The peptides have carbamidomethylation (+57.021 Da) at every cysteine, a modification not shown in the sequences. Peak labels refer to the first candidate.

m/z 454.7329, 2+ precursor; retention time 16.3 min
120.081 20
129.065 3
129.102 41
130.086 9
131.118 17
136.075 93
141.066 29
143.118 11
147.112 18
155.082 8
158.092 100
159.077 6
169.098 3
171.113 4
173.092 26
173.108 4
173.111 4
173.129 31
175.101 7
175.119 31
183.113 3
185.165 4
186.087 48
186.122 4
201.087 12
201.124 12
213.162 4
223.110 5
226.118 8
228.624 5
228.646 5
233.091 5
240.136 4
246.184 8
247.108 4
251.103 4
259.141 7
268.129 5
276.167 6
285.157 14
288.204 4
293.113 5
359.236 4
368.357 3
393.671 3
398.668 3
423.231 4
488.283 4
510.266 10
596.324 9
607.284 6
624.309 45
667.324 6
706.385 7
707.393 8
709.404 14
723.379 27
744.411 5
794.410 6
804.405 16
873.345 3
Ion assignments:
mz,ion
120.081,immonium F
143.118,internal AV-CO
158.092,a2
171.113,internal AV
175.119,y1
186.087,b2
259.141,y2-NH3
268.129,b3-NH3
276.167,y2
285.157,b3
423.231,y3
510.266,y4
607.284,y5-NH3
624.309,y5
723.379,y6
794.410,y7
Proposed sequence: NAVNSFTR, probability 99%
PTMs: none; Share of listed intensity explained: 42%; Neutral mass: 907.451 Da; Order taken from the database: none

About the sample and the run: Proteolytic enzyme: trypsin. The fragmentation method was HCD, and the measurements were made on Q Exactive HF.